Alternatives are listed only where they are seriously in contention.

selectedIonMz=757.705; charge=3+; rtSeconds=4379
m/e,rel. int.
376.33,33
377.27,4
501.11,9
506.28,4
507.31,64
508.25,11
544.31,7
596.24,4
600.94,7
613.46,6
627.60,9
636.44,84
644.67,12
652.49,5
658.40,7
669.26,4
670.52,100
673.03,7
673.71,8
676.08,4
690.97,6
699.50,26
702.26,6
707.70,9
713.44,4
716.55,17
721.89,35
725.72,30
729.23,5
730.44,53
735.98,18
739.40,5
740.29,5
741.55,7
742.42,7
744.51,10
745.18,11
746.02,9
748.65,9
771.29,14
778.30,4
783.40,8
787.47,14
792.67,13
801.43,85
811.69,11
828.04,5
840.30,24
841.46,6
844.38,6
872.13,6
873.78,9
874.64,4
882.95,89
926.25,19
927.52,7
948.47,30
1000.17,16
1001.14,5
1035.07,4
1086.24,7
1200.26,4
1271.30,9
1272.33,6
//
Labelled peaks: y1 = 376.33, y1 iso1 = 377.27, y2 = 507.31, y2 iso1 = 508.25, b3 = 544.31, b9^2+ = 600.94, b10^2+ = 636.44, y3 = 670.52, y9^2+ = 673.71, b11^2+ = 716.55, b5 = 730.44, b12-H2O^2+ = 735.98, b12^2+ = 745.18, y11^2+ = 771.29, y4 = 783.40, b13^2+ = 801.43, y5 = 840.30, y5 iso1 = 841.46, b14^2+ = 882.95, b7 = 926.25, b15^2+ = 948.47
Proposed peptides:
- (tmt)-NAEGEPVC(cam)NAC(cam)GLYMK(tmt), probability 99%
PTMs: a TMT 6/10/11-plex tag on the N-terminus, carbamidomethylation on C8, carbamidomethylation on C11 and a TMT 6/10/11-plex tag on K16; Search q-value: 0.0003; Observed mass: 2270.093 Da; Order taken from the database: N1-E3, G4-E5, P6-V7, C8-N9

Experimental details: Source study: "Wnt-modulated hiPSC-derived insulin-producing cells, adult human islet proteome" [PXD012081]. The biological material was derived from Homo sapiens. Sample conditions: run type: fraction series; material: hiPSC-derived pancreatic endocrine cells and adult pancreatic islets (mixed in TMT pool); extract: basic pH reversed-phase peptide fraction. Digestion protease: trypsin. Which instrument and fragmentation? Orbitrap Fusion and CID. MS2 resolution: low (0.5 m/z tolerance).